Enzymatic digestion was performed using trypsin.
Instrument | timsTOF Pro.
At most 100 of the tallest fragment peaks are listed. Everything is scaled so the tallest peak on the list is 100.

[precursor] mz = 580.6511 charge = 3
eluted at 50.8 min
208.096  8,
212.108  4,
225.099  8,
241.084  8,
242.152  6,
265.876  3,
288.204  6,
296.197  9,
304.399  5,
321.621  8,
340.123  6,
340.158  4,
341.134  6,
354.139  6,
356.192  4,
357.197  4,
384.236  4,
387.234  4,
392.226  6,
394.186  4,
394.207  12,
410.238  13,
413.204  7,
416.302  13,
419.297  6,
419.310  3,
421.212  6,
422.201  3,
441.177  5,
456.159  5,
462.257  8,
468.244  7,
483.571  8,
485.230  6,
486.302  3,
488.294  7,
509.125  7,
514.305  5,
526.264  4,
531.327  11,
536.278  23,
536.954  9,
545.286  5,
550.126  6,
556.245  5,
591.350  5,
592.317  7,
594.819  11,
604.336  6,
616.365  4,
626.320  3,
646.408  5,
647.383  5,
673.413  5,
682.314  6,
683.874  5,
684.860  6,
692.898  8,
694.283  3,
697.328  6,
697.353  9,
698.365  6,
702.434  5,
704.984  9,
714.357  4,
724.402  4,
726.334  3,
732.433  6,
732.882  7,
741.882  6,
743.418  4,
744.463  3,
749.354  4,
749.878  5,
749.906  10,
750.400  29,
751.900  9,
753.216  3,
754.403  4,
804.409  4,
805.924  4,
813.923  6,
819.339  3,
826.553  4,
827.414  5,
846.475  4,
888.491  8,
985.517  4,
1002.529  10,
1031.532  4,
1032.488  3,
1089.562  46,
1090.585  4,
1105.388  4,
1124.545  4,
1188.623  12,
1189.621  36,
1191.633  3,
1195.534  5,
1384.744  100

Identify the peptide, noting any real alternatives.
IQNPVVSNEDLDKIR
Probability: 0.99

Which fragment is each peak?
288.20 y2 | 416.30 y3 | 531.33 y4 | 888.49 y7 | 1002.53 y8 | 1089.56 y9 | 545.29 y9 2+ | 1188.62 y10 | 594.82 y10 2+ | 1384.74 y12 | 462.26 y12 3+ | 749.91 y13 2+ | 813.92 y14 2+ | 242.15 b2 | 356.19 b3 | 514.31 y4-NH3 | 985.52 y8-NH3 | 536.28 y9-H2O 2+ | 683.87 y12-H2O 2+ | 1191.63 b11-H2O | 296.20 internal PVV | 626.32 internal PVVSNE